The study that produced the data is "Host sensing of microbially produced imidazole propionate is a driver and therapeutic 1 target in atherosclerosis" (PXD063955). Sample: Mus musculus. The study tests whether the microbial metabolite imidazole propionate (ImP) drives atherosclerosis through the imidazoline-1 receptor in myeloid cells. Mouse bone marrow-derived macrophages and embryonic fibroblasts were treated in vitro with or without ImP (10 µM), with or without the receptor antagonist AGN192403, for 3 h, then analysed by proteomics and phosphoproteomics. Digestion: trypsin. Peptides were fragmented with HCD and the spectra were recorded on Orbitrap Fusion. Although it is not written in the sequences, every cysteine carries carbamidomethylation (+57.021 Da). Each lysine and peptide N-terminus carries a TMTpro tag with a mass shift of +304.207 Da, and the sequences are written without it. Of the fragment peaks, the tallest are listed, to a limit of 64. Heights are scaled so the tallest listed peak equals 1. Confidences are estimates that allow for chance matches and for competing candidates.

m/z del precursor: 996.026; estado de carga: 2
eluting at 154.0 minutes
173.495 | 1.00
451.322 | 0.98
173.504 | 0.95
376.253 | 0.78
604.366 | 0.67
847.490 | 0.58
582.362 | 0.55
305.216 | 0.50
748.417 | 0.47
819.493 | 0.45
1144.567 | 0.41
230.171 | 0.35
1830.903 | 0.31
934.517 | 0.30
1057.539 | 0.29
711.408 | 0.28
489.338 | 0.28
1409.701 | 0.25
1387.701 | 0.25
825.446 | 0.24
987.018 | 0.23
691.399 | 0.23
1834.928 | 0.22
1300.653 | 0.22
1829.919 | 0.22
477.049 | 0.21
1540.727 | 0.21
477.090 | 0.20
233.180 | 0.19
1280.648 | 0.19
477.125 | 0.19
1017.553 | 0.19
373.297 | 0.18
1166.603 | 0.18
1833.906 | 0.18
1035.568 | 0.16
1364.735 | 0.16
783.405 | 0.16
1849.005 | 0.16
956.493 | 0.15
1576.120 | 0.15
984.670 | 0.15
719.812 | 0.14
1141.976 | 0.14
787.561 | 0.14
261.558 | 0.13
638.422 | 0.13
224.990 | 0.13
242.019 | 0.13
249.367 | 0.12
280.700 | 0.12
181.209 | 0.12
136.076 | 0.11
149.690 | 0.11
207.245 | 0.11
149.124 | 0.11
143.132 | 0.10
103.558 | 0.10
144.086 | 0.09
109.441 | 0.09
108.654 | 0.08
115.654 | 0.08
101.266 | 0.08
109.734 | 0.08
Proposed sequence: ALDSGVSTMNEMK (prob. 99%)
Calculated mass: 1990.0360 Da
Intensity explained: 55%
Bonds covered: 12 of 12
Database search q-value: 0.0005
Species: Mus musculus
Observed mass: 1990.037 Da
Specificity: one end was not made by the enzyme
Order not shown by the fragments: none
Peak assignments:
| m/z | ion |
|---|---|
| 305.216 | whole tag |
| 376.253 | b1 |
| 451.322 | y1 |
| 489.338 | b2 |
| 582.362 | y2 |
| 604.366 | b3 |
| 691.399 | b4 |
| 711.408 | y3 |
| 748.417 | b5 |
| 819.493 | a6 |
| 825.446 | y4 |
| 847.490 | b6 |
| 934.517 | b7 |
| 956.493 | y5 |
| 987.018 | parent-18(2+) |
| 1017.553 | b8-18 |
| 1035.568 | b8 |
| 1057.539 | y6 |
| 1144.567 | y7 |
| 1166.603 | b9 |
| 1280.648 | b10 |
| 1300.653 | y9 |
| 1387.701 | y10 |
| 1409.701 | b11 |
| 1540.727 | b12 |